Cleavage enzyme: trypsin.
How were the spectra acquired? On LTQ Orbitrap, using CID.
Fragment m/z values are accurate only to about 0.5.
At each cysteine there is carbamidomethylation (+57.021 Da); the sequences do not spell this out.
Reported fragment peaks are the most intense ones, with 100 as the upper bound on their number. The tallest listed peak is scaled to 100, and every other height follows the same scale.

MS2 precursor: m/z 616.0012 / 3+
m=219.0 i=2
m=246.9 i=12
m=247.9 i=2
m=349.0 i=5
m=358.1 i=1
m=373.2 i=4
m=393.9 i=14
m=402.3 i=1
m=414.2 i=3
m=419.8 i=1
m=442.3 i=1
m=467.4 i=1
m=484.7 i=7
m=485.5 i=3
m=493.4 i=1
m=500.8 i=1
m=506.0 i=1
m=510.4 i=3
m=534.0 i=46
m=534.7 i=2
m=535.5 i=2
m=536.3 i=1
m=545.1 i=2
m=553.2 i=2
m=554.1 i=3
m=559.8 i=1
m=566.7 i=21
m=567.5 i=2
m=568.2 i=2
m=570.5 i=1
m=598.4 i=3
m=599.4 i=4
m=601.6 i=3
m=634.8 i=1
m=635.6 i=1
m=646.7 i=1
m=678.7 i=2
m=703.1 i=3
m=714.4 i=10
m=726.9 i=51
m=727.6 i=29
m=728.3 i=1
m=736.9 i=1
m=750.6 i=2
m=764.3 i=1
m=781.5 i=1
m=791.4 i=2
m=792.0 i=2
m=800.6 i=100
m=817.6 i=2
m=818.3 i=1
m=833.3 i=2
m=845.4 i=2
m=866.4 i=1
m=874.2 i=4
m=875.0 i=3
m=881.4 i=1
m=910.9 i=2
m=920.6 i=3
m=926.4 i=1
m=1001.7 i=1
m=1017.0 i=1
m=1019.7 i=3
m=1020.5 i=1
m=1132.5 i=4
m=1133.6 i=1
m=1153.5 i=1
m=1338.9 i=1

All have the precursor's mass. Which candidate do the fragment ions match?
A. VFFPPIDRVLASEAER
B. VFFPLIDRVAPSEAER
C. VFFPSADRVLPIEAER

C, VFFPSADRVLPIEAER. Matched b and y fragment ions: 8 for A, 7 for B and 19 for C.

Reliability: high
What each peak is: [(800.6, "y14²⁺"), (726.9, "y13²⁺"), (534.0, "y14³⁺"), (566.7, "b10²⁺"), (393.9, "y10-H2O³⁺ or b3"), (246.9, "b2"), (714.4, "y6"), (874.2, "y15²⁺"), (1132.5, "b10"), (510.4, "b9²⁺"), (1019.7, "b9"), (414.2, "y7²⁺"), (920.6, "b8"), (219.0, "a2"), (1133.6, "b10+i")]